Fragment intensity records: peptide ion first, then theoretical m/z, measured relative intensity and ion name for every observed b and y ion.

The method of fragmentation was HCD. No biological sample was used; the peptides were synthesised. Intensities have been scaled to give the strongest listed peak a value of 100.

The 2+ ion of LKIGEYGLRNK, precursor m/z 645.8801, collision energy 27
1. [1049.574,100] = y9
2. [936.490,73] = y8
3. [242.186,38] = b2
4. [525.291,34] = y9++
5. [589.338,32] = y10++
6. [355.270,21] = b3
7. [750.426,20] = y6
8. [587.362,14] = y5
9. [879.468,9] = y7
10. [541.334,5] = b5
11. [704.398,4] = b6
12. [261.156,3] = y2
13. [147.113,2] = y1
14. [1030.604,2] = b9
15. [468.749,2] = y8++

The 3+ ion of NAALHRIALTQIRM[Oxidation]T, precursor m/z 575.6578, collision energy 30
1. [770.443,100] = y13++
2. [734.924,81] = y12++
3. [678.382,75] = y11++
4. [186.087,61] = b2
5. [257.124,44] = b3
6. [424.248,23] = b8++
7. [609.853,22] = y10++
8. [765.392,21] = y6
9. [536.286,16] = y4
10. [664.345,14] = y5
11. [120.066,13] = y1
12. [388.730,12] = b7++
13. [805.962,11] = y14++
14. [878.476,10] = y7
15. [332.188,10] = b6++
16. [480.791,10] = b9++
17. [423.202,8] = y3
18. [531.314,7] = b10++
19. [370.208,6] = b4
20. [507.267,6] = b5
21. [949.514,5] = y8
22. [595.344,4] = b11++
23. [663.369,3] = b6
24. [1062.598,3] = y9
25. [776.453,3] = b7
26. [383.200,3] = y6++
27. [332.676,3] = y5++

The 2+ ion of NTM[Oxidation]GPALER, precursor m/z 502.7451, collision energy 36
1. [642.357,100] = y6
2. [585.336,50] = y5
3. [175.119,24] = y1
4. [789.392,15] = y7
5. [417.246,15] = y3
6. [488.283,13] = y4
7. [304.162,13] = y2
8. [216.098,11] = b2
9. [293.171,11] = y5++
10. [363.133,2] = b3
11. [395.200,2] = y7++
12. [321.682,1] = y6++
13. [445.724,1] = y8++
14. [420.155,1] = b4
15. [890.440,1] = y8